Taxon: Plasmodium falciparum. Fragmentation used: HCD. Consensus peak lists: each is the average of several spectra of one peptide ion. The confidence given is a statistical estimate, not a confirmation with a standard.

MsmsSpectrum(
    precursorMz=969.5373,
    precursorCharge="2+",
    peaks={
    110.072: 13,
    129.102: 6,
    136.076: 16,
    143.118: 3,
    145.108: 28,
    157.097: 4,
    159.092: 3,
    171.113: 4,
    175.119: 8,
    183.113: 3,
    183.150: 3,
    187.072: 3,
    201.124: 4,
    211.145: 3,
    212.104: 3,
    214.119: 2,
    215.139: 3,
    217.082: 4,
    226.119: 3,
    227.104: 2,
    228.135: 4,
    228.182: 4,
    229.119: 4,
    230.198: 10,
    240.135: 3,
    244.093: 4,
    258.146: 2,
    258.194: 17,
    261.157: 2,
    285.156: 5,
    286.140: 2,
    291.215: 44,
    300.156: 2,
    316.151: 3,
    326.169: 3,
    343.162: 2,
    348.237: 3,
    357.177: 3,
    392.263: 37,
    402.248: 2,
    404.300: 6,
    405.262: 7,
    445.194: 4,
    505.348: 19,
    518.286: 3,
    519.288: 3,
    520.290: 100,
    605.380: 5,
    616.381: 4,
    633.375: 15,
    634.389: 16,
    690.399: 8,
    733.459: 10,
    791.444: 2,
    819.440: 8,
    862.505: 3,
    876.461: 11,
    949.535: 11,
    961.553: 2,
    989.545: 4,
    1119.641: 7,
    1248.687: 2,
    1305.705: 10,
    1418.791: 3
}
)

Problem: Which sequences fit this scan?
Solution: [+144.1021]-LFDIGEGISEVEITK[+144.1021] 0.99

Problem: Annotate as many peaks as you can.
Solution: 143.118 = int IG-CO, 145.108 = intact tag, 171.113 = int IG, 183.113 = int IS-H2O, 187.072 = int GE, 201.124 = int IS, 215.139 = int IT, 217.082 = int SE, 229.119 = int DI, 230.198 = a(1), 240.135 = int GIS-H2O, 244.093 = int GEG, 258.146 = int GIS, 258.194 = b(1), 286.140 = int DIG, 291.215 = y(1), 300.156 = int IGE, 316.151 = int SEV, 357.177 = int IGEG, 392.263 = y(2), 405.262 = b(2), 445.194 = int SEVE, 505.348 = y(3), 520.290 = b(3), 605.380 = a(4), 616.381 = y(4)-H2O, 633.375 = b(4), 634.389 = y(4), 690.399 = b(5), 733.459 = y(5), 791.444 = a(6), 819.440 = b(6), 862.505 = y(6), 876.461 = b(7), 949.535 = y(7), 961.553 = a(8), 989.545 = b(8), 1119.641 = y(9), 1248.687 = y(10), 1305.705 = y(11), 1418.791 = y(12)